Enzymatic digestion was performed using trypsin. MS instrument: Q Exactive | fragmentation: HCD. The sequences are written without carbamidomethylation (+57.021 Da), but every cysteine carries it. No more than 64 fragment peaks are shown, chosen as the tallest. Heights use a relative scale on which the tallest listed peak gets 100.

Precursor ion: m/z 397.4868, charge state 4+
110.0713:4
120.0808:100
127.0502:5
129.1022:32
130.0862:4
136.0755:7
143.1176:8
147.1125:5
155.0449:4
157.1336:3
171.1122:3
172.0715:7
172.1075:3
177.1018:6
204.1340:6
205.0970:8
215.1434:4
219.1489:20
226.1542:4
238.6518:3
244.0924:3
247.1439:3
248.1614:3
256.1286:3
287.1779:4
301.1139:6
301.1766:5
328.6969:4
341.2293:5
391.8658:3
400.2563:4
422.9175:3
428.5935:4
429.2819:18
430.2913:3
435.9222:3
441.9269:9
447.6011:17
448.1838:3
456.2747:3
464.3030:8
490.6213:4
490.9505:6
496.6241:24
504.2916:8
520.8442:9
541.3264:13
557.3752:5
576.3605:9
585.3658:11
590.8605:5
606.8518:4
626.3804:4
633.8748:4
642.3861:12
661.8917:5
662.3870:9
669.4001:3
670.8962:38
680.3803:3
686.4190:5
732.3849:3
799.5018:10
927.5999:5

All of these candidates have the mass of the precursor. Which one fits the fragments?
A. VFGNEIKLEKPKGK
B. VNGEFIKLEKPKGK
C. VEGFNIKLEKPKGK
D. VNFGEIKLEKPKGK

A. b and y ions matched in the spectrum: 18 for A, 12 for B, 12 for C and 13 for D.

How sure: almost certain
Ions assigned:
m/z 120.0808: imm. F
m/z 129.1022: y1-H2O
m/z 130.0862: y1-NH3
m/z 147.1125: y1
m/z 172.0715: int(GN)
m/z 177.1018: int(FG-CO)
m/z 204.1340: y2
m/z 205.0970: int(FG)
m/z 215.1434: y4^2
m/z 219.1489: a2
m/z 226.1542: int(KP)
m/z 244.0924: int(NE)
m/z 247.1439: b2
m/z 301.1139: int(GNE)
m/z 400.2563: y7^2
m/z 428.5935: y11^3
m/z 429.2819: y4
m/z 447.6011: y12^3
m/z 448.1838: int(FGNE)
m/z 464.3030: y8^2
m/z 496.6241: y13^3
m/z 520.8442: y9^2
m/z 557.3752: y5
m/z 576.3605: y10-H2O^2
m/z 585.3658: y10^2
m/z 633.8748: y11-NH3^2
m/z 642.3861: y11^2
m/z 661.8917: y12-H2O^2
m/z 662.3870: y12-NH3^2
m/z 670.8962: y12^2
m/z 686.4190: y6
m/z 799.5018: y7
m/z 927.5999: y8